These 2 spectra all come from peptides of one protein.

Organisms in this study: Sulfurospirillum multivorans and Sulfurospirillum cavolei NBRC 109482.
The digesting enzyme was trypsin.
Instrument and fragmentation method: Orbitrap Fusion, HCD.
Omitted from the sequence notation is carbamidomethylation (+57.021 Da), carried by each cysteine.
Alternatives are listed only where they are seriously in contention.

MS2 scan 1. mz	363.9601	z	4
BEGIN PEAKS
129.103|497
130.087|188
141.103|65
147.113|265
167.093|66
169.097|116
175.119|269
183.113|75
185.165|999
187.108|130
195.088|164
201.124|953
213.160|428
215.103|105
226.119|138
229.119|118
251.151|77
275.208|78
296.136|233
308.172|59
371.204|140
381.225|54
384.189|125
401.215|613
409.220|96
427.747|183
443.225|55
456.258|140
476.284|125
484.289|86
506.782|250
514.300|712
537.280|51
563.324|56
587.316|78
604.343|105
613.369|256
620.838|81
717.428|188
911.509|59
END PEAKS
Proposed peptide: IVDLTGHLQSNKK (confidence 99%)
Interpreted peaks:
ion	m/z
y1	147.113
y2	275.208
y4	476.284
y5	604.343
y6	717.428
y7++	427.747
y8	911.509
y8++	456.258
y9++	506.782
y10++	563.324
y11++	620.838
b2	213.160
y1-H2O	129.103
y1-NH3	130.087
y5-NH3	587.316
a2	185.165
int. TGH	296.136
int. GHL	308.172
int. LTGH	409.220
int. LQSN	443.225

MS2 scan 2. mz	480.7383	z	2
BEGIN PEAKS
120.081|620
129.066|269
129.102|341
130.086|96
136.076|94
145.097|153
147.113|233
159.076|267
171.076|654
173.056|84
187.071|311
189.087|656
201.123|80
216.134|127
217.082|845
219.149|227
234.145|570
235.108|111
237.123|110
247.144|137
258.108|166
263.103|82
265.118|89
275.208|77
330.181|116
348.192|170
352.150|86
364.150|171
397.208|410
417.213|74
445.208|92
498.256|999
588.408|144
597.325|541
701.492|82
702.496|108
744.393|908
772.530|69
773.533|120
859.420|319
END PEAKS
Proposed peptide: TDFVTYSK (confidence 99%)
Interpreted peaks:
ion	m/z
y1	147.113
y2	234.145
y3	397.208
y4	498.256
y5	597.325
y6	744.393
y7	859.420
b2	217.082
b3	364.150
y1-H2O	129.102
y1-NH3	130.086
y2-H2O	216.134
b4-H2O	445.208
a2	189.087
int. VT	201.123
int. FV-CO	219.149
int. DF-CO	235.108
int. TY-CO	237.123
int. FV	247.144
int. DF	263.103
int. TY	265.118
int. FVT-H2O	330.181
int. FVT	348.192
int. TYS	352.150
imm F	120.081
imm Y	136.076
Apparently also in the isolation window: DAALSIIKK [z=2] - b2 187.071, b3 258.108, y2 275.208, y5 588.408, y6 701.492, y7 772.530

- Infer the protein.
  Small ribosomal subunit protein uS15 (rpsO, A0AA86AMM0, Sulfurospirillum multivorans).

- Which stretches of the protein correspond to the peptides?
  IVDLTGHLQSNKK (36-48), TDFVTYSK (73-80).

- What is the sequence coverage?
  covered=21; length=92 residues; coverage=23%